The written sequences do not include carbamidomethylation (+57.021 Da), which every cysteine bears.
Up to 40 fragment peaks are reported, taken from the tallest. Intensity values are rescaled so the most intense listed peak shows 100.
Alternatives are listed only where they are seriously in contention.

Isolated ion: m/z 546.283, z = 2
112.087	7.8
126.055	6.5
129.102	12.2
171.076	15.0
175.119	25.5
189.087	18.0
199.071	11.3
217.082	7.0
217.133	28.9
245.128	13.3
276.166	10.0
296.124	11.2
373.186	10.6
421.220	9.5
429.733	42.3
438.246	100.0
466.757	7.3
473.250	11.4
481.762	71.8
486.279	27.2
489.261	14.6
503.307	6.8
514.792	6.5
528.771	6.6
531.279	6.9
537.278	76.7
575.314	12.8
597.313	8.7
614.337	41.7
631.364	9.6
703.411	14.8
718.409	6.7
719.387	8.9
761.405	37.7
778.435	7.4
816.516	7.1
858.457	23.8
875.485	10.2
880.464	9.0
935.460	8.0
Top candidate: ESPFQARTR (prob. 99%)
PTMs: none
Theoretical neutral mass: 1090.5520 Da
Backbone bonds with an ion: 7 of 8
Measured neutral mass: 1090.551 Da
Order not shown by the fragments: A6-R7
Fragment ions: 175.12 (y1), 276.17 (y2), 503.31 (y4), 631.36 (y5), 778.44 (y6), 875.49 (y7), 438.25 (y7^2+), 481.76 (y8^2+), 217.08 (b2), 486.28 (y4-NH3), 614.34 (y5-NH3), 761.41 (y6-NH3), 858.46 (y7-NH3), 429.73 (y7-NH3^2+), 473.25 (y8-NH3^2+), 199.07 (b2-H2O), 296.12 (b3-H2O), 189.09 (a2), 537.28 (prec-H2O^2+), 217.13 (internal-PF-CO), 245.13 (internal-PF), 373.19 (internal-PFQ), 112.09 (imm R-NH3)

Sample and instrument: Sample details: run type: standard. Fragmentation = HCD. No biological sample was used; the peptides were synthesised.